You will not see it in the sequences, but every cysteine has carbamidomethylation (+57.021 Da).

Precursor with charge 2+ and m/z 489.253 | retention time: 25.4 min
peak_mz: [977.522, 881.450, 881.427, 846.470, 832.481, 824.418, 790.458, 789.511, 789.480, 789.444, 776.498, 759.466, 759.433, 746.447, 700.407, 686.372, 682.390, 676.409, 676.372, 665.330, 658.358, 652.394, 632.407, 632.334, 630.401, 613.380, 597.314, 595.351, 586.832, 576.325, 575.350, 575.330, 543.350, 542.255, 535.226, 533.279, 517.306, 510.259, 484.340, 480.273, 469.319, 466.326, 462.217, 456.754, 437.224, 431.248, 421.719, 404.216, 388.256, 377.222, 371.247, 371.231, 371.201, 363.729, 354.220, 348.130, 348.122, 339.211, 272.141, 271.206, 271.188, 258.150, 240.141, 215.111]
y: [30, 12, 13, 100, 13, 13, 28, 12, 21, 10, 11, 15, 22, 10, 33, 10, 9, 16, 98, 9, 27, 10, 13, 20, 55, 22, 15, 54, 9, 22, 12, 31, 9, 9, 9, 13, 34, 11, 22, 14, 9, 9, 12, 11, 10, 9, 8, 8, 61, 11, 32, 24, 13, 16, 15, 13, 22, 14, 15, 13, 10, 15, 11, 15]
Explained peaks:
y3 388.256
y4 517.306
y5 630.401
y6 759.433
y7 846.470
b3 348.122
y3-17 371.231
ID: MSELEKLQ (95%)
PTMs: none | Theoretical neutral mass: 976.4899 Da | Matched intensity: 25% | Cleavages seen: 5 of 7 | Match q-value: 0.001 | Source protein: AP-2 complex subunit sigma (AP17, Q84WL9) | Position in protein: 135-142 | Species: Arabidopsis thaliana | Measured neutral mass: 976.491 Da | Order taken from the database: K6-Q8

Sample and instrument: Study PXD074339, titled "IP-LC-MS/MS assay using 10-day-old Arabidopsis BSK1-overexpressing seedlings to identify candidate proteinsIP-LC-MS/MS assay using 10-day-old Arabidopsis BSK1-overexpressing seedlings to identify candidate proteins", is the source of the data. The sample was taken from Arabidopsis thaliana. Experimental condition: material: seedlings; time: 10 days; extract: anti-GFP immunoprecipitation. The enzyme used for digestion was trypsin. Instrument: timsTOF Pro, CID.